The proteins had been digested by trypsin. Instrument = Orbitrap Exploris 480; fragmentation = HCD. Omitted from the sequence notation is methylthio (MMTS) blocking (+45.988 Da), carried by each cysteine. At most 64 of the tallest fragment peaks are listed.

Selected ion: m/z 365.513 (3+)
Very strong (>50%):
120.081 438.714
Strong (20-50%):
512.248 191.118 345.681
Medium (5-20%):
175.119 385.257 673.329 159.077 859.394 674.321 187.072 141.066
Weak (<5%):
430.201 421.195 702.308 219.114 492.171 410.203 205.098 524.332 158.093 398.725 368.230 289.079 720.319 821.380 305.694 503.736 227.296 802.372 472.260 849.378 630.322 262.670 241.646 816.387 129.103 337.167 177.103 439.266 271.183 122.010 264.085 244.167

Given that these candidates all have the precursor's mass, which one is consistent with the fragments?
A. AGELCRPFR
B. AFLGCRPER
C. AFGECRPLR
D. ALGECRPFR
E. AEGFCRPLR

AFGECRPLR, candidate C. Counting the matched b and y ions gives 2 for A, 4 for B, 8 for C, 2 for D and 5 for E.

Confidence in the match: near certain, 99%
Peak labels:
ion	m/z
immonium F	120.081
y1-NH3	158.093
internal GE-CO	159.077
y1	175.119
internal FG-CO	177.103
internal GE	187.072
a2	191.118
internal FG	205.098
b2	219.114
y4-NH3++	262.670
y4++	271.183
y5-NH3++	337.167
y5++	345.681
y3-NH3	368.230
y3	385.257
y6++	410.203
y7-NH3++	430.201
y7++	438.714
internal GECR	492.171
y8-NH3++	503.736
y8++	512.248
y4-NH3	524.332
y5-NH3	673.329
y6-NH3	802.372
y7-NH3	859.394